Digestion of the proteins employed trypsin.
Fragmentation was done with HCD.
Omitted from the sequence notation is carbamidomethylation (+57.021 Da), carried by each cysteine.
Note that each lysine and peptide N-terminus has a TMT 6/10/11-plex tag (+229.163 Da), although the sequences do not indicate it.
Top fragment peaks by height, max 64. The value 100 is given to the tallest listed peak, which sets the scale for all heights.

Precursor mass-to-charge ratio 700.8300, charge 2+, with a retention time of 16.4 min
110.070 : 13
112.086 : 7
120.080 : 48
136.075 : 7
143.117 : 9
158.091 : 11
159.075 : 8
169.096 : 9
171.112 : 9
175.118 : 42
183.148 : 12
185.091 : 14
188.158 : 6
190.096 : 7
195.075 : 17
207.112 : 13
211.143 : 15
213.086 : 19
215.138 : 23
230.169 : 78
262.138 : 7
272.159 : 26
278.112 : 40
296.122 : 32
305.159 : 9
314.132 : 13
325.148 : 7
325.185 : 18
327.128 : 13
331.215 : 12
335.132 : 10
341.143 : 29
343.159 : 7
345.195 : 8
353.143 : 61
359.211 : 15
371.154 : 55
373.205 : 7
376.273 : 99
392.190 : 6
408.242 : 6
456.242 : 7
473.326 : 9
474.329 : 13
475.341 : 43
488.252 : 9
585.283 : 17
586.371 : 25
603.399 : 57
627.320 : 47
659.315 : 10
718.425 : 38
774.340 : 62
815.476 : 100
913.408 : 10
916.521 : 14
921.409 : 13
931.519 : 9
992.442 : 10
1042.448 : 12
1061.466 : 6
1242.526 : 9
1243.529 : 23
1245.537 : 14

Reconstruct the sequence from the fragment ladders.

Precursor m/z 700.8300, charge 2+, neutral mass 1399.645 Da.

The y ladder begins at 19.018 (water plus a proton) and is read from the C-terminus:
y1 175.118: +156.100 = R
y 627.320: +452.202 = a stretch that the mass alone does not identify
y 913.408: +286.088 = a stretch that the mass alone does not identify
y 1042.448: +129.040 = E
The last y ion falls 358.20 short of MH+, which corresponds to E with the terminal +229.16

Starting from a proton (1.007), the b series reads from the N-terminus:
b1 359.211: +358.204 = E with the terminal +229.16
b2 488.252: +129.041 = E
b4 659.315: +171.063 = a gap (could be G + N, in either order)
b5 774.340: +115.025 = D
b6 921.409: +147.069 = F
b7 992.442: +71.033 = A
Subtract the last b ion from the whole peptide (MH+, less water): 390.20 = a stretch that the mass alone does not identify

Joining the ladders at b 992.442 and y 175.118: 234.10 = a gap (could be A + Y, or F + S, or H + P, in either order)

What the steps support is EE<171.063>DFA<234.10>R; they leave the rest open.

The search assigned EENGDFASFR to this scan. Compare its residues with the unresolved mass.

NG weighs 171.064, for the gap of 171.063.
SF weighs 234.100, for the gap of 234.10.
Peptide mass: 1399.657 Da (calculated).

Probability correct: 0.99
Explained peaks: whole tag at 230.17; b5+ at 774.34; Imm-F at 120.08; y5+ at 627.32; y1+ at 175.12; b1+ at 359.21; b6+ at 921.41; a1+ at 331.22; y9+ at 1042.45; y1-NH3+ at 158.09; y8+ at 913.41; b4+ at 659.32; b7+ at 992.44; b2+ at 488.25; y2-NH3+ at 305.16; Imm-R-NH3 at 112.09; b8-H2O+ at 1061.47; y3-NH3+ at 392.19